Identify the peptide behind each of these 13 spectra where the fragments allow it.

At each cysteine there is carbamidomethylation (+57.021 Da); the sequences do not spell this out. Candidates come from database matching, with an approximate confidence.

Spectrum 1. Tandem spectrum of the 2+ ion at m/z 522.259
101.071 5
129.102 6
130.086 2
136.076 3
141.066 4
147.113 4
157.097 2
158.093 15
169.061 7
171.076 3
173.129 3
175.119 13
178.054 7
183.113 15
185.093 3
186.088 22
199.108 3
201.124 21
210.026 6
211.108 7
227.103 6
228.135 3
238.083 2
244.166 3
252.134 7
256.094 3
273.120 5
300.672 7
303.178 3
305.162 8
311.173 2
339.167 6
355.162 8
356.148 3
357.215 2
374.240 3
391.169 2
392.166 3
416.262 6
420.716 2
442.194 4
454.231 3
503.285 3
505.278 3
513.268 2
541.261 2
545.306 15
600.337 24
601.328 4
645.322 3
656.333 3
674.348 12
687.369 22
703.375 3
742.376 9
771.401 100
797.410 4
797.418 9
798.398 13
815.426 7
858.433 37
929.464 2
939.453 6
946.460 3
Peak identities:
175.119: y1
303.178: y2
416.262: y3
545.306: y4
674.348: y5
771.401: y6
858.433: y7
929.464: y8
186.088: b2
273.120: b3
656.333: y5-H2O
420.716: y7-H2O++
169.061: b2-NH3
256.094: b3-NH3
158.093: a2
157.097: internal SP-CO
185.093: internal SP
199.108: internal PE-CO
227.103: internal PE
356.148: internal PEE
101.071: Imm-Q
First choice: NASPEEIQR
Certainty: 0.99
PTMs: none
Calculated monoisotopic mass: 1042.5043 Da
Protein: Nuclear RNA export factor 1 (Nxf1, Q99JX7)

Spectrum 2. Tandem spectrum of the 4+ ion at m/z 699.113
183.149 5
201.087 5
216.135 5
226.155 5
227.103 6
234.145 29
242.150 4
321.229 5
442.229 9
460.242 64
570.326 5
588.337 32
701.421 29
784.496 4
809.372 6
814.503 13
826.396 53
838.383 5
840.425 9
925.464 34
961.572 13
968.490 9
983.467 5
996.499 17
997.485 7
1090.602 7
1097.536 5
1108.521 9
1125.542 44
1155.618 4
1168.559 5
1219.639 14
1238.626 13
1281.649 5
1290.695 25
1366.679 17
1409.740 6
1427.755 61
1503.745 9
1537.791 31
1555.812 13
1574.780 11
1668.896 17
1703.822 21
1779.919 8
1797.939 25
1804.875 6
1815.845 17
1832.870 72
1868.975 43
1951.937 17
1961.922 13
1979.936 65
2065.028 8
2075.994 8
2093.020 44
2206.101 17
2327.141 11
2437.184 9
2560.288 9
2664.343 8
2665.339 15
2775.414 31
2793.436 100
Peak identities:
234.145: y2
460.242: y4
588.337: y5
701.421: y6
814.503: y7
961.572: y8
1290.695: y11
1427.755: y12
1555.812: y13
1668.896: y14
1797.939: y15
1868.975: y16
2327.141: y20
2665.339: y23
226.155: b2
826.396: b7
925.464: b8
996.499: b9
1125.542: b10
1238.626: b11
1366.679: b12
1503.745: b13
1574.780: b14
1703.822: b15
1832.870: b16
1979.936: b17
2093.020: b18
2206.101: b19
2560.288: b22
216.135: y2-H2O
442.229: y4-H2O
570.326: y5-H2O
1409.740: y12-H2O
1537.791: y13-H2O
1779.919: y15-H2O
2437.184: y21-H2O
321.229: b3-H2O
809.372: b7-NH3
1108.521: b10-NH3
1815.845: b16-NH3
1961.922: b17-H2O
2075.994: b18-NH3
1804.875: a16
1951.937: a17
2065.028: a18
2793.436: parent
201.087: internal AE
227.103: internal PE
242.150: internal LQ
First choice: KPLQEDDVAEIQHAEEFLIKPESK
Certainty: 0.99
PTMs: none
Calculated monoisotopic mass: 2792.4232 Da
Protein: H/ACA ribonucleoprotein complex subunit DKC1 (Dkc1, Q9ESX5)

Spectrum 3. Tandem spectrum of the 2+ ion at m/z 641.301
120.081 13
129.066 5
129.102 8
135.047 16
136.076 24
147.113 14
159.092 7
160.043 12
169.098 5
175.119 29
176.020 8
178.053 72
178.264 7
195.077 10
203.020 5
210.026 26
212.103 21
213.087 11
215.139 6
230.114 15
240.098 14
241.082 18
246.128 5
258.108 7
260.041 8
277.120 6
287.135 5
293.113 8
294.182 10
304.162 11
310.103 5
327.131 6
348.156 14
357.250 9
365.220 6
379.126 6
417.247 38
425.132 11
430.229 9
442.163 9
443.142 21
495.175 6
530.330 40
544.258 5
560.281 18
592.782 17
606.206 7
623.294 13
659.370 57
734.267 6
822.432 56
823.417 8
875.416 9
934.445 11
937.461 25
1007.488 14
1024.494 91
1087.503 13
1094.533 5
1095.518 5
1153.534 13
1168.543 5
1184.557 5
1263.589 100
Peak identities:
175.119: y1
304.162: y2
417.247: y3
530.330: y4
659.370: y5
822.432: y6
937.461: y7
1024.494: y8
1153.534: y9
258.108: b2
287.135: y2-NH3
240.098: b2-H2O
241.082: b2-NH3
327.131: b3-H2O
442.163: b4-H2O
443.142: b4-NH3
606.206: b5-NH3
734.267: b6-H2O
230.114: a2
293.113: internal YE
495.175: internal ESDY
136.076: Imm-Y
First choice: QESDYEILER
Certainty: 0.99
PTMs: none
Calculated monoisotopic mass: 1280.5885 Da
Protein: Isoleucine--tRNA ligase, cytoplasmic (Iars1, Q8BU30)

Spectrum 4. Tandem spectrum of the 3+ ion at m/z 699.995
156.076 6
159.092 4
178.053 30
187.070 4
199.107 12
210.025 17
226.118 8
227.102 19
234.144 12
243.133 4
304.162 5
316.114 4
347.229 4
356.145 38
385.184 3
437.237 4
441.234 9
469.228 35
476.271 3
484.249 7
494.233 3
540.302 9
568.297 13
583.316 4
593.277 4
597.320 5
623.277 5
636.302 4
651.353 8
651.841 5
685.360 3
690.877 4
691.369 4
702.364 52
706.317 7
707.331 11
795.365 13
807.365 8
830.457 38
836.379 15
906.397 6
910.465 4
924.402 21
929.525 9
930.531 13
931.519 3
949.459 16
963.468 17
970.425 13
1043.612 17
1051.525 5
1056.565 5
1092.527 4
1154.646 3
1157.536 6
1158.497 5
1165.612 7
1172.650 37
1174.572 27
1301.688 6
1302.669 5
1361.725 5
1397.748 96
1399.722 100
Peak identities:
636.302: y5
707.331: y6
836.379: y7
949.459: y8
1174.572: y10
494.233: b5
623.277: b6
795.365: b8
924.402: b9
1157.536: y10-NH3
706.317: b7-H2O
906.397: b9-H2O
First choice: HGGLEETAEPQLEASCLEK
Certainty: 0.90
PTMs: only the fixed ones
Calculated monoisotopic mass: 2096.9684 Da
Protein: Nucleolar pre-ribosomal-associated protein 1 (Urb1, Q571H0)

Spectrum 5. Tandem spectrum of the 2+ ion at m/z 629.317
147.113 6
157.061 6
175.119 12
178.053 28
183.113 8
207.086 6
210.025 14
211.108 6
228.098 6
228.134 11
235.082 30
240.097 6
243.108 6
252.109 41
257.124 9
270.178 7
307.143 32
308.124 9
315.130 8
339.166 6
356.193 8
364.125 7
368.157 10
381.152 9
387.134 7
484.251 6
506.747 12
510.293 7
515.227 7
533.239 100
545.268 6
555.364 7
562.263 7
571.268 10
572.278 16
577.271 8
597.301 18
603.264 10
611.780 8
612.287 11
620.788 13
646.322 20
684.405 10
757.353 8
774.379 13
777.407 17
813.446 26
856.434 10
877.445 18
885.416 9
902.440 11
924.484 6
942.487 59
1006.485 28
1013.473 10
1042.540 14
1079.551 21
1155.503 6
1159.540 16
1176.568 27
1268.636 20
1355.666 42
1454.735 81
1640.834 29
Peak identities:
147.113: y1
307.143: y2
533.239: y4
646.322: y5
774.379: y6
902.440: y7
228.134: b2
356.193: b3
484.251: b4
515.227: y4-H2O
757.353: y6-NH3
885.416: y7-NH3
1013.473: y8-NH3
506.747: y8-H2O++
211.108: b2-NH3
339.166: b3-NH3
387.134: internal PEC
First choice: LNQQQLPECK
Certainty: 0.99
PTMs: only the fixed ones
Calculated monoisotopic mass: 1256.6183 Da
Protein: 28S rRNA (uridine-N(3))-methyltransferase (Spout1, Q3UHX9)

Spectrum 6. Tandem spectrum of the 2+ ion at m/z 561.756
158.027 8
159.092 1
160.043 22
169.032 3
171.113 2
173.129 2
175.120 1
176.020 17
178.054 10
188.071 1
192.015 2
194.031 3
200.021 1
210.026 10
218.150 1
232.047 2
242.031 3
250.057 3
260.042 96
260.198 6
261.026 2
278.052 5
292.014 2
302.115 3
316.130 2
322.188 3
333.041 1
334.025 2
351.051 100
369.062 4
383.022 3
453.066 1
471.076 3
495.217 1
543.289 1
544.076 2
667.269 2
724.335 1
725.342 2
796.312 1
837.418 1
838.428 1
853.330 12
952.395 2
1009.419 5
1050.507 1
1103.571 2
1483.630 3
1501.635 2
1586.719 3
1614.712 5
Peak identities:
175.120: y1
322.188: y2
667.269: y5
796.312: y6
853.330: y7
952.395: y8
1009.419: y9
171.113: b2
First choice: LGVGEDDDFR
Certainty: 0.90
PTMs: none
Calculated monoisotopic mass: 1121.4989 Da
Protein: U3 small nucleolar RNA-associated protein 25 homolog (Utp25, Q8BTT6)

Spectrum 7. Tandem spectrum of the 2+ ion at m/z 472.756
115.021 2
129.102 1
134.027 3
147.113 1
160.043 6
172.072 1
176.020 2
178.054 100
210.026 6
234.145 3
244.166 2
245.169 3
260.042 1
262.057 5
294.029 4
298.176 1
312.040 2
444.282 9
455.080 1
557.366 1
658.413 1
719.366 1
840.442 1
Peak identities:
147.113: y1
234.145: y2
444.282: y4
557.366: y5
658.413: y6
172.072: b2
129.102: y1-H2O
First choice: NGDTLPLSK
Certainty: 0.90
PTMs: none
Calculated monoisotopic mass: 943.4975 Da
Protein: U3 small nucleolar RNA-associated protein 4 homolog (Utp4, Q8R2N2)

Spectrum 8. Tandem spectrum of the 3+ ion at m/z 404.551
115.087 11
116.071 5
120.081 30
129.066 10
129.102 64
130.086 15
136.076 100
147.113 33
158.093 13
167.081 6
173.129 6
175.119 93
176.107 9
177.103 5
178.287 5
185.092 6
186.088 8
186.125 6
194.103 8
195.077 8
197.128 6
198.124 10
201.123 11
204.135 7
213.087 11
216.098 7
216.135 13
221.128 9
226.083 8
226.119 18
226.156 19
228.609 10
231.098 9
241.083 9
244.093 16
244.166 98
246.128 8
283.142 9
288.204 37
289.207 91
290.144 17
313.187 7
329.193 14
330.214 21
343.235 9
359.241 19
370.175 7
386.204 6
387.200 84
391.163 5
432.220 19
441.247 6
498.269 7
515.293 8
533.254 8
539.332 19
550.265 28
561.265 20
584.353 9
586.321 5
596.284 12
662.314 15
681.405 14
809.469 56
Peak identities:
147.113: y1
244.166: y2
343.235: y3
586.321: y5
386.204: y7++
216.135: b2
313.187: b3
441.247: b4
221.128: b4++
498.269: b5
129.102: y1-H2O
130.086: y1-NH3
226.156: y2-H2O
198.124: b2-H2O
First choice: KSPQGQNEVPK
Certainty: 0.99
PTMs: none
Calculated monoisotopic mass: 1210.6306 Da
Protein: pre-rRNA 2'-O-ribose RNA methyltransferase FTSJ3 (Ftsj3, Q9DBE9)

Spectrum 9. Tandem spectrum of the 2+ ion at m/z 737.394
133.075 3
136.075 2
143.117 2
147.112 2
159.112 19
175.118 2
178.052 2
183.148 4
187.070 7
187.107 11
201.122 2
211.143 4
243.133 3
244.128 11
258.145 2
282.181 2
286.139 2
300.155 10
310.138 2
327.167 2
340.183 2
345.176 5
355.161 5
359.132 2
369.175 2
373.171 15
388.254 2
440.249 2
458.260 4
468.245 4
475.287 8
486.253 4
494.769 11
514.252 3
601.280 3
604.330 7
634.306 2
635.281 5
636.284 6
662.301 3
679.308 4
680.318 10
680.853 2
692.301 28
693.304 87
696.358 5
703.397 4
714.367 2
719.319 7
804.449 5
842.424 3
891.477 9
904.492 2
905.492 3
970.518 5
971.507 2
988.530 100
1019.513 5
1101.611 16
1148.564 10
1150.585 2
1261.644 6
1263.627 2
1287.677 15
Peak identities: no assignments
First choice: unidentified

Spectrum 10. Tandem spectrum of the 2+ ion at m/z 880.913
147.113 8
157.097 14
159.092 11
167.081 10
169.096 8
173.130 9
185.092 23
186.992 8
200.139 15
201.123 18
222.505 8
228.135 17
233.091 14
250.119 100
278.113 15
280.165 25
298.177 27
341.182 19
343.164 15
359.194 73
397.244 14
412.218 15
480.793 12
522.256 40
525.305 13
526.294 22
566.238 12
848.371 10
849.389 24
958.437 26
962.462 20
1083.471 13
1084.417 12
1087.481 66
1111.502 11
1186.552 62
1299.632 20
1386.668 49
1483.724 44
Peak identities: no assignments
First choice: unassigned

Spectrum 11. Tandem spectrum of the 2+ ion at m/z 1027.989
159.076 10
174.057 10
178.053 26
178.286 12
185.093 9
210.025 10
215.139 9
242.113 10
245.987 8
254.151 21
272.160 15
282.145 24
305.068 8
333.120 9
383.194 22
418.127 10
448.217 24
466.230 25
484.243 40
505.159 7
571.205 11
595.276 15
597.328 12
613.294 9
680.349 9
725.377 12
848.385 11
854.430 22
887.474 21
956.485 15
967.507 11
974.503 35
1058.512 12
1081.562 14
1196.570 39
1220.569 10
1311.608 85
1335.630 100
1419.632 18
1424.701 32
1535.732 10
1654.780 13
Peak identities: no assignments
First choice: none found

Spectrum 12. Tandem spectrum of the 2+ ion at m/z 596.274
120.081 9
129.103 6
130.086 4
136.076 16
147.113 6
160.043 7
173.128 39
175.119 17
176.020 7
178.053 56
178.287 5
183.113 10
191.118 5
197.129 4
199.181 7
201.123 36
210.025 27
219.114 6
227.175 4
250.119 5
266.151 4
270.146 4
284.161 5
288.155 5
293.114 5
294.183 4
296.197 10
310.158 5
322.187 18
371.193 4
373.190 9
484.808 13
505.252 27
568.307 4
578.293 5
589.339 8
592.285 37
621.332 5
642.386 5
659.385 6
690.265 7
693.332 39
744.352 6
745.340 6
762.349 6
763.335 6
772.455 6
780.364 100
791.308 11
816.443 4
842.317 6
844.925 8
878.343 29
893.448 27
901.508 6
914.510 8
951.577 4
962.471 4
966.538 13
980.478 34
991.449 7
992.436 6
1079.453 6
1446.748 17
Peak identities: no assignments
First choice: no confident match

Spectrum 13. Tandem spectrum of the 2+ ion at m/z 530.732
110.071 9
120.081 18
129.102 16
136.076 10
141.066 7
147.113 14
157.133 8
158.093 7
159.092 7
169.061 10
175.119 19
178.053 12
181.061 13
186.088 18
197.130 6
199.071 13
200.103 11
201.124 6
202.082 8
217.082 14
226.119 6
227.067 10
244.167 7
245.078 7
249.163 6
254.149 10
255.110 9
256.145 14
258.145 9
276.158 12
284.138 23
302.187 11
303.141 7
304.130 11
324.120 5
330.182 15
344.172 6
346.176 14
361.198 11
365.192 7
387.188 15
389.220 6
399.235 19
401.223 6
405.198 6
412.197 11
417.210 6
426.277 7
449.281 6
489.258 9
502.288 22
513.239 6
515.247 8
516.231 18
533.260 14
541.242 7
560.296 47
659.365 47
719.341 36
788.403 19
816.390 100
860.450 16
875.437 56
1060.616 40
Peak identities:
147.113: y1
276.158: y2
405.198: y3
533.260: y4
719.341: y5
816.390: y6
245.078: b2
129.102: y1-H2O
258.145: y2-H2O
387.188: y3-H2O
515.247: y4-H2O
516.231: y4-NH3
227.067: b2-H2O
324.120: b3-H2O
217.082: a2
412.197: internal PWQ
541.242: internal PWQE
159.092: Imm-W
First choice: EDPWQEEK
Certainty: 0.98
PTMs: none
Calculated monoisotopic mass: 1059.4509 Da
Protein: Lysine-rich nucleolar protein 1 (Knop1, Q9Z2Q2)

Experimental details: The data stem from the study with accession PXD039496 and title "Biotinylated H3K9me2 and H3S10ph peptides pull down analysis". The sample was obtained from Mus musculus. Digestion protease: trypsin. The peptides were measured on Orbitrap Fusion Lumos. Where isotope peaks gave a fragment's charge, it was converted to its singly charged m/z.